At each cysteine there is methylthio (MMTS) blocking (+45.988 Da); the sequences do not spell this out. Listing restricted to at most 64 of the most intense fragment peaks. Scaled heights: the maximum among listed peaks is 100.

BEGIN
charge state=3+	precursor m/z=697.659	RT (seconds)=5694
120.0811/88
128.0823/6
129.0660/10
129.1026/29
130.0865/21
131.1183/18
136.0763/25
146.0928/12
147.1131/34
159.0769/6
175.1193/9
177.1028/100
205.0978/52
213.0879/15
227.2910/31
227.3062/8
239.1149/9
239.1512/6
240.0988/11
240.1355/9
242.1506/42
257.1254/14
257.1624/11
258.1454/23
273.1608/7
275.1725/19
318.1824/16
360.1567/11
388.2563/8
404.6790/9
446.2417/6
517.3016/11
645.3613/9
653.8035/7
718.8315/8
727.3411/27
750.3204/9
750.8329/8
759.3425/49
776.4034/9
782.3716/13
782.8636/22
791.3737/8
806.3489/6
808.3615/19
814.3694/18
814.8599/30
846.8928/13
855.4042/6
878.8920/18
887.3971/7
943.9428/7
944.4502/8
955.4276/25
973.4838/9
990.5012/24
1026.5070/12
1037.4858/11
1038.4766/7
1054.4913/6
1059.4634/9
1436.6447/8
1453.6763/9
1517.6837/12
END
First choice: GFLQQPDFVNM[Oxidation]MQEIQK + a sodium ion in place of a proton (+21.982 Da) (site open)
ID confidence: fairly high
Precursor neutral mass: 2089.955 Da
Fragment ions: y1 = 147.1131, y2 = 275.1725, y3 = 388.2563, y4 = 517.3016, y5 = 645.3613, y6 = 776.4034, y8 = 1037.4858, y12 = 1517.6837, y12^2 = 759.3425, y14^2 = 887.3971, y15^2 = 943.9428, b2 = 205.0978, b3 = 318.1824, b4 = 446.2417, b7 = 808.3615, b8 = 955.4276, b9 = 1054.4913, y1-18 = 129.1026, y1-17 = 130.0865, y2-18 = 257.1624, y2-17 = 258.1454, y8-64 = 973.4838, y12-64 = 1453.6763, y12-64^2 = 727.3411, y12-17^2 = 750.8329, y13-18^2 = 814.3694, y13-17^2 = 814.8599, y14-64^2 = 855.4042, y14-17^2 = 878.8920, a2 = 177.1028, a9 = 1026.5070, internal LQ = 242.1506, internal QQ = 257.1254, immonium F = 120.0811, y15^2 M+1 = 944.4502

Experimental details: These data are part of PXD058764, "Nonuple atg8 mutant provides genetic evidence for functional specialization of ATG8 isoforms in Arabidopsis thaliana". In terms of species, the sample is from Arabidopsis thaliana. The protease used was trypsin. Acquisition: HCD on Orbitrap Exploris 480.